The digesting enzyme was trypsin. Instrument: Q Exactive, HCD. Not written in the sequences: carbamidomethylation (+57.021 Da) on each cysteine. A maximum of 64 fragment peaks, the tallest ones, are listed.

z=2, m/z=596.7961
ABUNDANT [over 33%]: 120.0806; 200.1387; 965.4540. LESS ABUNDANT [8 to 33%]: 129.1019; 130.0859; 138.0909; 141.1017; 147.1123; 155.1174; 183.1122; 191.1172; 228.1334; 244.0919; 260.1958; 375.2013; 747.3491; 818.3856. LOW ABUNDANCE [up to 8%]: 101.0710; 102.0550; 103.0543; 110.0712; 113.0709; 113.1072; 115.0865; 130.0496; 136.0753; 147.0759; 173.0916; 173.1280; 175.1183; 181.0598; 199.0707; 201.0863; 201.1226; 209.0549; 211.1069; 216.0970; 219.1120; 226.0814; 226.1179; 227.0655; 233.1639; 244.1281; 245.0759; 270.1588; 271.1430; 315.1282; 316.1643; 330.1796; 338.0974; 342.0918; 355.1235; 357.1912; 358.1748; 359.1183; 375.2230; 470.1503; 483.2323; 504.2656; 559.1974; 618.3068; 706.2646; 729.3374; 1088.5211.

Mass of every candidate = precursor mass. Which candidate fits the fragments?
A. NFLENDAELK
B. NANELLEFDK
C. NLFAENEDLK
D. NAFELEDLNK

C, which is NLFAENEDLK. How many b and y ions does each candidate match? 4 for A, 2 for B, 11 for C and 3 for D.

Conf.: 0.99
Fragment ions: 147.1123 -> y(1) +K, 260.1958 -> y(2) +L, 375.2230 -> y(3) +D, 504.2656 -> y(4) +E, 618.3068 -> y(5) +N, 747.3491 -> y(6) +E, 818.3856 -> y(7) +A, 965.4540 -> y(8) +F, 483.2323 -> y(8)++, 228.1334 -> b(2) +NL, 375.2013 -> b(3) +F, 129.1019 -> y(1)-H2O, 130.0859 -> y(1)-NH3, 729.3374 -> y(6)-H2O, 211.1069 -> b(2)-NH3, 357.1912 -> b(3)-H2O, 358.1748 -> b(3)-NH3, 200.1387 -> a(2), 173.0916 -> int AE-CO, 191.1172 -> int FA-CO, 201.0863 -> int AE, 216.0970 -> int EN-CO, 219.1120 -> int FA, 226.0814 -> int EN-H2O, 227.0655 -> int ED-H2O, 244.0919 -> int EN, 245.0759 -> int ED, 315.1282 -> int AEN, 359.1183 -> int NED, 102.0550 -> Imm-E, 120.0806 -> Imm-F